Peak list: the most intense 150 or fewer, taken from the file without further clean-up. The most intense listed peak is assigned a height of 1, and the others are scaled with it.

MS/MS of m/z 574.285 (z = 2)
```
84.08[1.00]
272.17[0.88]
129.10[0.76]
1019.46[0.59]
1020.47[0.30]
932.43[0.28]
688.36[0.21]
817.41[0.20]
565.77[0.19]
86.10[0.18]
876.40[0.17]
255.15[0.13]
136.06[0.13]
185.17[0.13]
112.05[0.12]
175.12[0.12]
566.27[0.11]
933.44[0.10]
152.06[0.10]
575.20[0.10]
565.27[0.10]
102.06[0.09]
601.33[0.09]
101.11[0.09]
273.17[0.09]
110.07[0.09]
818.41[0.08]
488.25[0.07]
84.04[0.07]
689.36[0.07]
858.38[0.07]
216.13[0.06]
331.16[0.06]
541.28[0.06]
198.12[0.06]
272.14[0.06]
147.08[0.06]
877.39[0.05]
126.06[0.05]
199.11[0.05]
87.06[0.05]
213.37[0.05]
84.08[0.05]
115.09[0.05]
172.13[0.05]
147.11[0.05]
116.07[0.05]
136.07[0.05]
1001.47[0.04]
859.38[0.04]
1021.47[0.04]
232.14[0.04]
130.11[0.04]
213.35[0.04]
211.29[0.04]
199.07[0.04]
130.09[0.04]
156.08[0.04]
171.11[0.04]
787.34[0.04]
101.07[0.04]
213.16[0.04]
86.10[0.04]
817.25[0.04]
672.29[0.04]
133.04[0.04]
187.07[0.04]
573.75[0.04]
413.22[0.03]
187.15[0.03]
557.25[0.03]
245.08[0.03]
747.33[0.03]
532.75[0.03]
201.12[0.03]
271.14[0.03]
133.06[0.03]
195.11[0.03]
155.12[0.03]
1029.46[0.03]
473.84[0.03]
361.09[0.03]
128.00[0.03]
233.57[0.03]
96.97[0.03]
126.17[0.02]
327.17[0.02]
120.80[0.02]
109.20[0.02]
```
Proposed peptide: KSN[Deamidated]ESLSEPR
Chance of being right: 99%
Monoisotopic mass: 1146.5517 Da | Bond coverage: 8 of 9 | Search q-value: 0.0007 | Order taken from the database: S7-E8
Fragment assignments: imm(E-H2O) 84.04 | imm(K-NH3) 84.08 | imm(L/I) 86.10 | a(1) 101.11 | imm(E) 102.06 | y(1) 175.12 | b(2)-H2O 198.12 | b(2)-NH3 199.11 | SL internal 201.12 | b(2) 216.13 | N[Deamidated]E internal 245.08 | y(2)-NH3 255.15 | y(2) 272.17 | y(2) iso1 273.17 | b(3) 331.16 | y(4) 488.25 | precursor-H2O++ 565.27 | precursor-NH3++ 565.77 | precursor-NH3++ iso1 566.27 | y(5) 601.33 | y(6) 688.36 | y(7) 817.41 | y(7) iso1 818.41 | b(8)-H2O 858.38 | b(8) 876.40 | y(8) 932.43 | y(8) iso1 933.44 | y(9) 1019.46 | y(9) iso1 1020.47 | y(9) iso2 1021.47

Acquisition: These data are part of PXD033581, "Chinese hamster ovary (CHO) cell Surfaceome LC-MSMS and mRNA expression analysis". The sample was sourced from Cricetulus griseus. Sample details: strain: CHO cells; material: cells; extract: cell surface capture N-glycopeptides (biotin hydrazide, streptavidin, PNGaseF release). The peptides come from proteins digested with trypsin. Note that the instrument was Q Exactive HF-X.